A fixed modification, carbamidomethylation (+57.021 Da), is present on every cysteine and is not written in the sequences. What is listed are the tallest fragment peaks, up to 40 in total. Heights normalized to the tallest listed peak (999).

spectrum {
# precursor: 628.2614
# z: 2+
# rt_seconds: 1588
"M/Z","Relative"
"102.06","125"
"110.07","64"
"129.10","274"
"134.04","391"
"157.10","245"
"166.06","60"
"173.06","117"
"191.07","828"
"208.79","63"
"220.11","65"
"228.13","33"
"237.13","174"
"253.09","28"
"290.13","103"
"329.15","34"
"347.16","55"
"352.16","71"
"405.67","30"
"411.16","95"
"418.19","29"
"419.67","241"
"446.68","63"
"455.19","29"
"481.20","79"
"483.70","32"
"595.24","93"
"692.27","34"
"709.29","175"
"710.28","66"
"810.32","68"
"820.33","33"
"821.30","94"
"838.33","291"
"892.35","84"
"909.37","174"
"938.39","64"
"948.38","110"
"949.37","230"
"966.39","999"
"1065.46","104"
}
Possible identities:
  VHDENNEAGVGD (almost certain)
Modified residues: none
Theoretical neutral mass: 1254.5113 Da
Error: -2.4 ppm
Bonds covered: 10 of 11
Protein match: Small ribosomal subunit protein uS17 (rpsQ, A0A9R0U646)
Organism: Amycolatopsis mediterranei
Cleavage: one end was not made by the enzyme
Order not fixed by the main ion series: V1-H2
Annotated peaks:
  966.39 b9
  191.07 y2
  134.04 y1
  838.33 b7
  129.10 int(GV-CO)
  157.10 int(GV)
  419.67 b7(2+)
  949.37 b9-NH3
  709.29 b6
  237.13 b2
  909.37 b8
  102.06 immonium E
  173.06 y2-H2O
  948.38 b9-H2O
  1065.46 b10
  290.13 y3
  411.16 b7-NH3(2+)
  821.30 b7-NH3
  595.24 b5
  892.35 b8-NH3
  481.20 b4
  352.16 b3
  938.39 a9
  110.07 immonium H
  446.68 b8-NH3(2+)
  347.16 y4
  692.27 b6-NH3
  329.15 y4-H2O
  228.13 int(AGV)
  820.33 b7-H2O
  483.70 b9(2+)
  455.19 b8(2+)
  418.19 y5
  253.09 int(HD)

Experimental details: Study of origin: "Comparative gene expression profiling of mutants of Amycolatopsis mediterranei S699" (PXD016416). Sample: Amycolatopsis mediterranei S699. Sample conditions: material: cells. Cleaved with trypsin. The data come from Q Exactive.